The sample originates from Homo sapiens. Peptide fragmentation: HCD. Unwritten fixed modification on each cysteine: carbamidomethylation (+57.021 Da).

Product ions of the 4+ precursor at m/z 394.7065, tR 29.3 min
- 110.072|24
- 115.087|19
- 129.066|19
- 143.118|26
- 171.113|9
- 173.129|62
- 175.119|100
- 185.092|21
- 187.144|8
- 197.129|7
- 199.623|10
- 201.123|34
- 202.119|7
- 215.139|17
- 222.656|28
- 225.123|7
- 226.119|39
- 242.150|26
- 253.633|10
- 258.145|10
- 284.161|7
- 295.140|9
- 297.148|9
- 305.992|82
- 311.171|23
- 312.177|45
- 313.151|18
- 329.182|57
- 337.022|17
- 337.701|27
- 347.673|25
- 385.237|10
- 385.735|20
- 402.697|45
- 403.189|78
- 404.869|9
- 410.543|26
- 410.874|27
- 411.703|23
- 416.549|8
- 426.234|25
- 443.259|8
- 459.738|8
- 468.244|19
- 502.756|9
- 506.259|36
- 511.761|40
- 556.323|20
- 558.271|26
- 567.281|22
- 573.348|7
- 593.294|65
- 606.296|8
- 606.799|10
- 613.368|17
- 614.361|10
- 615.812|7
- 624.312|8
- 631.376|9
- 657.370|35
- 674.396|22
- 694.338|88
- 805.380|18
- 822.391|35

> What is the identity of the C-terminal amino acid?
R, that is, arginine.

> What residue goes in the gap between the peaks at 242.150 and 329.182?
The spacing comes out at 87.032. That corresponds to serine (S), residue mass 87.032.

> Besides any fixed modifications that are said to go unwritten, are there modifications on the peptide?
The answer is no.

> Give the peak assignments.
mz,ion
175.119,y1
312.177,y2
225.123,y3²⁺
506.259,y4
253.633,y4²⁺
593.294,y5
297.148,y5²⁺
694.338,y6
347.673,y6²⁺
822.391,y7
411.703,y7²⁺
468.244,y8²⁺
511.761,y9²⁺
624.312,y11²⁺
416.549,y11³⁺
129.066,b2
242.150,b3
329.182,b4
426.234,b5
805.380,y7-NH3
402.697,y7-H2O²⁺
403.189,y7-NH3²⁺
459.738,y8-NH3²⁺
502.756,y9-H2O²⁺
567.281,y10-NH3²⁺
311.171,b4-H2O
143.118,int. GL-CO
171.113,int. GL
173.129,int. LS-CO
185.092,int. SP
201.123,int. LS
226.119,int. PQ
258.145,int. GLS
295.140,int. SPQ-H2O
313.151,int. SPQ
110.072,Imm-H

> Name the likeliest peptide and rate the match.
AGLSPQSLQTSGHHR
Estimated confidence: 0.99

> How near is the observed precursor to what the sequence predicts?
Theoretical m/z = 394.7051, thus error = +3.5 ppm.

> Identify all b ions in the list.
b2, b3, b4 and b5.

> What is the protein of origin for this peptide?
Aurora kinase A- and ninein-interacting protein (AUNIP, Q9H7T9), residues 130 to 144.